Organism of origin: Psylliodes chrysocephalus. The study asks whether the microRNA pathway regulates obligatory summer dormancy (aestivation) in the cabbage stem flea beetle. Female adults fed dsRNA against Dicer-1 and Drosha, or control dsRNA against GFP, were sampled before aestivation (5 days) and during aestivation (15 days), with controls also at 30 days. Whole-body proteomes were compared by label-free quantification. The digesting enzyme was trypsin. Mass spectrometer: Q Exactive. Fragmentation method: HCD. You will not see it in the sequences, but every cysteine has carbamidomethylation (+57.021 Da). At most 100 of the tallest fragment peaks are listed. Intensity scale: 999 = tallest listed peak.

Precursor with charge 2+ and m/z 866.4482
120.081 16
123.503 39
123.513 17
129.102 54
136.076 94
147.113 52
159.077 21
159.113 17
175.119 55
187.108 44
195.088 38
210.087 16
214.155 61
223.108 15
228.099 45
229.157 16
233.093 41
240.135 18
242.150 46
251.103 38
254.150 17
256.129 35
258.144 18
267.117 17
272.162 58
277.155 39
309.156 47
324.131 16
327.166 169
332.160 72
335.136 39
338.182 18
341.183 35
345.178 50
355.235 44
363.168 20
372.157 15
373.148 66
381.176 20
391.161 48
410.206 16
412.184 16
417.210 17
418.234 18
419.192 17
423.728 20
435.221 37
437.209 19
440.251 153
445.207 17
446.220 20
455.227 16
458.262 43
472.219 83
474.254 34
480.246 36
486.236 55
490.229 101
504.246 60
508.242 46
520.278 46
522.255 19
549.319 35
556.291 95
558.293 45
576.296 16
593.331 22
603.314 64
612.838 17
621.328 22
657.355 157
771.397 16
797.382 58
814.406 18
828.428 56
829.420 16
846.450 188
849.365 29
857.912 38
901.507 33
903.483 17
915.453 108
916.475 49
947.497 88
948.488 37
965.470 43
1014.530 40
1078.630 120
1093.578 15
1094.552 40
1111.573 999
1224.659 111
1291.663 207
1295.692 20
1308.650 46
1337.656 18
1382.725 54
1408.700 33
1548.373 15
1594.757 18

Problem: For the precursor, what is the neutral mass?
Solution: 1730.882 Da [(m/z − 1.00728) × 2].

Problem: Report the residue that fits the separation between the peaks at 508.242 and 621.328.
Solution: They sit 113.086 apart, and that matches leucine or isoleucine (L/I) (residue mass 113.084).

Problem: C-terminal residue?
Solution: K, that is, lysine.

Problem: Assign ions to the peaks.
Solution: 147.113 is y1 +K | 657.355 is y6 | 771.397 is y7 +N | 828.428 is y8 +G | 915.453 is y9 +S | 1014.530 is y10 +V | 1111.573 is y11 +P | 556.291 is y11^2 | 1224.659 is y12 +L | 612.838 is y12^2 | 1295.692 is y13 +A | 1382.725 is y14 +S | 251.103 is b2 +YS | 437.209 is b4 +VS | 508.242 is b5 +A | 621.328 is b6 +L | 129.102 is y1-H2O | 229.157 is y2-NH3 | 1093.578 is y11-H2O | 1094.552 is y11-NH3 | 233.093 is b2-H2O | 332.160 is b3-H2O | 419.192 is b4-H2O | 490.229 is b5-H2O | 603.314 is b6-H2O | 223.108 is a2 | 480.246 is a5 | 593.331 is a6 | 159.077 is int. SA | 159.113 is int. SV-CO | 187.108 is int. SV | 240.135 is int. VSA-H2O | 254.150 is int. SAL-H2O | 258.144 is int. VSA | 272.162 is int. SAL | 341.183 is int. PVSG | 345.178 is int. SVSA | 412.184 is int. PNAE | 455.227 is int. PVSGN | 136.076 is Imm-Y

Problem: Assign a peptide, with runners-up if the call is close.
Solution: {"YSVSALPVSGNPNAEVK": 0.99}

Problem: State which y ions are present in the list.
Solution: y1, y6, y7, y8, y9, y10, y11, y12, y13 and y14.

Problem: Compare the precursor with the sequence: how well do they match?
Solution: Theoretical m/z = 866.4492, thus error = -1.2 ppm.

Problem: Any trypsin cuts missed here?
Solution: Count: 0.

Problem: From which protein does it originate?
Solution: Cytochrome b-c1 complex subunit 2, mitochondrial (PSYICH_LOCUS1411, A0A9P0G6Y1), residues 19 to 35.